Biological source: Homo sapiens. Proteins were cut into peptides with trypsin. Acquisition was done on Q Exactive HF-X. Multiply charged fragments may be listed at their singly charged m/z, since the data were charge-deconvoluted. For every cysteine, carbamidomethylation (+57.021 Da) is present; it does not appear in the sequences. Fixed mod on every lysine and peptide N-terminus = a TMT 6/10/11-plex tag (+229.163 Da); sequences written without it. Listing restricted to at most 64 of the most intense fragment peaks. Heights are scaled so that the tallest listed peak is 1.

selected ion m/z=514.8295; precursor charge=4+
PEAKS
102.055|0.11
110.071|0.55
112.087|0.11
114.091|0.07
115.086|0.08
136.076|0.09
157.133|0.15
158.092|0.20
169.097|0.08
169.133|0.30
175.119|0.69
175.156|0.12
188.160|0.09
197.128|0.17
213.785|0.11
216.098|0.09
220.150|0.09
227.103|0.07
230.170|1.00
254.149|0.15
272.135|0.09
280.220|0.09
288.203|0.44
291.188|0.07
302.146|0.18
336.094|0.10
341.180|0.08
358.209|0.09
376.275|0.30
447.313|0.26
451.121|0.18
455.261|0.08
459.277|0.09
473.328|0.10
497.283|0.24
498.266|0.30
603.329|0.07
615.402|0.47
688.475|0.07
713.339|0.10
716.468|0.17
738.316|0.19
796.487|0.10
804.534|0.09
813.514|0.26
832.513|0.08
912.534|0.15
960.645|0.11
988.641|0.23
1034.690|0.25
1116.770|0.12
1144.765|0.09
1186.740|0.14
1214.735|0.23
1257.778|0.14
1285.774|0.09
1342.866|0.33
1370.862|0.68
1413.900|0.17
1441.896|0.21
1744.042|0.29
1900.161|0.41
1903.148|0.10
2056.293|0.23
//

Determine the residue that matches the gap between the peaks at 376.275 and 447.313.
That is a gap of 71.038, so it matches alanine (A) (residue mass 71.037).

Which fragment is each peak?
{"102.055": "immonium E", "230.170": "whole tag", "376.275": "y1", "447.313": "y2", "615.402": "y4", "688.475": "a2", "716.468": "b2", "796.487": "b9-18^2", "912.534": "y7", "1116.770": "a4", "1144.765": "b4", "1342.866": "a6", "1370.862": "b6", "1413.900": "a7", "1441.896": "b7", "2056.293": "precursor"}

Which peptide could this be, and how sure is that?
#1 KEAKPEAPAAK, 99%